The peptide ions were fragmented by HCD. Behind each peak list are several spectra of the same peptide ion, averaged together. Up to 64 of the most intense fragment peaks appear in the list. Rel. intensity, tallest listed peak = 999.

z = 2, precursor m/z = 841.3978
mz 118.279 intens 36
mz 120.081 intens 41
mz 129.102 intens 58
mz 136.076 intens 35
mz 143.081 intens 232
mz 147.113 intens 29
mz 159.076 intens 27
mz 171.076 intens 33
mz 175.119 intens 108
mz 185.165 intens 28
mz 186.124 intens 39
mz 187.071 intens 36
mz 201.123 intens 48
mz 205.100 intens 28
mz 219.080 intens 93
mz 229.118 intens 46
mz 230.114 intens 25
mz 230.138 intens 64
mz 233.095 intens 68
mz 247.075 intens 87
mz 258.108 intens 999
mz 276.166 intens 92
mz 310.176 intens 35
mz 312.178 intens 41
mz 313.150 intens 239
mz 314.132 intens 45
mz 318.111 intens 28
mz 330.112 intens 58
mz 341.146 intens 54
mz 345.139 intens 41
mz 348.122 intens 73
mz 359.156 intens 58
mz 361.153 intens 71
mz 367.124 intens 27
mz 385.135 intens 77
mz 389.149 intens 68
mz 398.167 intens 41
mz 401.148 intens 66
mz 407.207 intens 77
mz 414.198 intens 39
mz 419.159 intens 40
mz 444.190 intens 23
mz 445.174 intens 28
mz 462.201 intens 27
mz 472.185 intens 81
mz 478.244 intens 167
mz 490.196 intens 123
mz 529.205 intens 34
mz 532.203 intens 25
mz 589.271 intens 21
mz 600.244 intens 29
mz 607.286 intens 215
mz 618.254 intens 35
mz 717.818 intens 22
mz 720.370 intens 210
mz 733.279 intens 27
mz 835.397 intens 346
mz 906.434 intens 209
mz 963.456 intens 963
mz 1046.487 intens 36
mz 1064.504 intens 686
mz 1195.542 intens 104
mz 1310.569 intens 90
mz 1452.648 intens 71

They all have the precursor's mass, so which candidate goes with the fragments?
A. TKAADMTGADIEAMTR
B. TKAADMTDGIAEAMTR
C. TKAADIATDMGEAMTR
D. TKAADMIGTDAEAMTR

Selected: A, TKAADMTGADIEAMTR.

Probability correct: 0.98
Fragment annotation:
- internal-AA, 143.08
- internal-TG, 159.08
- y1, 175.12
- internal-AD, 187.07
- internal-DI-CO, 201.12
- internal-MT-CO, 205.10
- internal-DM-CO, 219.08
- internal-DI, 229.12
- internal-TGA, 230.11
- internal-MT, 233.10
- internal-DM, 247.08
- internal-AAD, 258.11
- y2, 276.17
- internal-ADM, 318.11
- internal-DMT-H2O, 330.11
- internal-TGAD, 345.14
- internal-DMT, 348.12
- internal-MTGA, 361.15
- internal-AADM, 389.15
- y3, 407.21
- internal-ADMT, 419.16
- y4, 478.24
- y5-H2O, 589.27
- y5, 607.29
- y14-H2O²⁺, 717.82
- y6, 720.37
- y7, 835.40
- y8, 906.43
- y9, 963.46
- y10-H2O, 1046.49
- y10, 1064.50
- y11, 1195.54
- y12, 1310.57
- y14, 1452.65